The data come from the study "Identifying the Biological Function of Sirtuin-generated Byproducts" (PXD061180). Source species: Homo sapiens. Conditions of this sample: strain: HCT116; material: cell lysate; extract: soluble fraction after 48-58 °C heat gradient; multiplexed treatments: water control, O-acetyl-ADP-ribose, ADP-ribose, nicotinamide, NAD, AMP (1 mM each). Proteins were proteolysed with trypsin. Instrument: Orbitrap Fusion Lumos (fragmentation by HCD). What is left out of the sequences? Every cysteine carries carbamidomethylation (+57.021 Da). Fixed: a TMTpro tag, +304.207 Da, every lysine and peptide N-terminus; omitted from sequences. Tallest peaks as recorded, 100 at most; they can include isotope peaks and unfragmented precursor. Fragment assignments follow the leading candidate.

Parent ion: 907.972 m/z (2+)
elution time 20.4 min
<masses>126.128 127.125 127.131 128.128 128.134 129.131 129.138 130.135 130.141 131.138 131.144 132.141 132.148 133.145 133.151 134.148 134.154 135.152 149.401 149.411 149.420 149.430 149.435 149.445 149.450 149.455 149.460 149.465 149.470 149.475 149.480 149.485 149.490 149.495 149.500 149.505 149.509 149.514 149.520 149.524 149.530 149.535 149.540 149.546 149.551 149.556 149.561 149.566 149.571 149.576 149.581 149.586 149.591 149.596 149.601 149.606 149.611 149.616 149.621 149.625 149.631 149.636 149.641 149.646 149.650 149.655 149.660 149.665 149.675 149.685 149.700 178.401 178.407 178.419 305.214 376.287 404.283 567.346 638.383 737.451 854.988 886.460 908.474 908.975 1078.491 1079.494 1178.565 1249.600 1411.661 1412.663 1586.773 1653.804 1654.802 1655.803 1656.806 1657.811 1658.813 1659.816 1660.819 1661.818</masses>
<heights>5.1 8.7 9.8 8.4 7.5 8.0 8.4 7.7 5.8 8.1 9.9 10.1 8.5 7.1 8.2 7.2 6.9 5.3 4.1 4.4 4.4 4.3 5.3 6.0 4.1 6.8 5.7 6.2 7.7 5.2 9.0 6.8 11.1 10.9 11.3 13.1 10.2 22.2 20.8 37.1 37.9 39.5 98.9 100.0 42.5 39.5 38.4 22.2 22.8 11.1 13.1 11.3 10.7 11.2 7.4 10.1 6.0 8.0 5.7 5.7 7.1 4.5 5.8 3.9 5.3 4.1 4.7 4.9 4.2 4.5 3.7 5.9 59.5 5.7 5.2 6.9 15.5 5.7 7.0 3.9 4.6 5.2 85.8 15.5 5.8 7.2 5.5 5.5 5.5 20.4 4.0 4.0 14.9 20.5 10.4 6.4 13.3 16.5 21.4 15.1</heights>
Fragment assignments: 1078.491 y10 | 1411.661 y13 +YAV | 404.283 b1 +V | 567.346 b2 +Y | 638.383 b3 +A | 737.451 b4 +V | 376.287 a1 | 305.214 intact tag | 126.128 reporter ion | 127.125 reporter ion | 127.131 reporter ion | 128.128 reporter ion | 128.134 reporter ion | 129.131 reporter ion | 129.138 reporter ion | 130.135 reporter ion | 130.141 reporter ion | 131.138 reporter ion | 131.144 reporter ion | 132.141 reporter ion | 132.148 reporter ion | 133.145 reporter ion | 133.151 reporter ion | 134.148 reporter ion | 134.154 reporter ion | 135.152 reporter ion | 1079.494 y10 iso1
Best candidate: VYAVATSTNTPCAR
Estimated confidence: highly likely
Modifications: only the fixed ones | Elemental formula: C71[13C]7H128N20[15N]2O25S | Calculated monoisotopic mass: 1813.9317 Da | Matched intensity: 15% | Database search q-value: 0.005 | Taxon: Homo sapiens | Residues whose order the peaks leave open: A5-R14